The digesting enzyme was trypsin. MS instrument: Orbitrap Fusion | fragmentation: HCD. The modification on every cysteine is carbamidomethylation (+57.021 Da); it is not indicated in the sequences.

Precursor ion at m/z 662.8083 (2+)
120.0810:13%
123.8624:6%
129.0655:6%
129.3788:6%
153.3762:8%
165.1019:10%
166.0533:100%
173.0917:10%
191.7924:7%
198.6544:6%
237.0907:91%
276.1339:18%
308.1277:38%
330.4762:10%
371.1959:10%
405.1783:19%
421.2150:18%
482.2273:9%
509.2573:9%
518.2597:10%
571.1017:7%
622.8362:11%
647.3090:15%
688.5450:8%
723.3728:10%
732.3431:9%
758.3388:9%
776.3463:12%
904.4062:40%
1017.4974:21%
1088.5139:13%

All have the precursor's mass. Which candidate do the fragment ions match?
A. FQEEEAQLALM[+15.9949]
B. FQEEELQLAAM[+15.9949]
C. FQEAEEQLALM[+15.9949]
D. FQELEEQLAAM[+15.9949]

Option D. Series b and y, matched ions: 3 for A, 10 for B, 3 for C and 12 for D.

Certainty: confident
Ions assigned: [(166.0533, "y1"), (237.0907, "y2"), (308.1277, "y3"), (421.2150, "y4"), (276.1339, "b2"), (405.1783, "b3"), (518.2597, "b4"), (647.3090, "b5"), (776.3463, "b6"), (904.4062, "b7"), (1017.4974, "b8"), (1088.5139, "b9"), (173.0917, "y2-CH4SO"), (758.3388, "b6-H2O"), (371.1959, "internal QEL"), (120.0810, "imm F")]